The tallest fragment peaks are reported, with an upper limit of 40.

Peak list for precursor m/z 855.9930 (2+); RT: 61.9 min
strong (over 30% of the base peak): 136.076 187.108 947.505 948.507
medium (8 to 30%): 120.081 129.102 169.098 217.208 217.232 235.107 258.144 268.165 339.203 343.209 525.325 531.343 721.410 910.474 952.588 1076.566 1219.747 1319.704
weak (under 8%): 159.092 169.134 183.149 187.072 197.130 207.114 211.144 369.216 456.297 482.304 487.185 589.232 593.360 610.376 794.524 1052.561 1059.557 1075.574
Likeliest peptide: SAPLIAKTVAPVAYAAPA (prob. 90%)
PTMs: none
Monoisotopic mass: 1709.9716 Da
Share of listed intensity explained: 40%
Bonds covered: 7 of 17
Protein match: Larval cuticle protein A2B (HERILL_LOCUS7062, A0A7R8YTZ7)
Location: 160-177
Protein's organism: Hermetia illucens
Assignments: 136.076 -> immonium Y | 169.098 -> y2-H2O | 187.108 -> y2 | 258.144 -> y3 | 268.165 -> int VAP | 339.203 -> int APVA | 369.216 -> b4 | 482.304 -> b5 | 525.325 -> b11 2+ | 610.376 -> b13 2+ | 952.588 -> b10 | 1219.747 -> b13

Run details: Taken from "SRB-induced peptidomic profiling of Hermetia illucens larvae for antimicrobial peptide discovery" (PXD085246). Sample from Hermetia illucens. Recorded for this sample: material: whole larvae; time: fifth-instar larvae, 24 h after challenge; treatment: untreated control; extract: 8 M urea lysate, ultrafiltration filtrate (peptides). The peptides under study were measured in the absence of a protease digestion step. The instrument in this experiment was Q Exactive HF-X; ions were fragmented by HCD.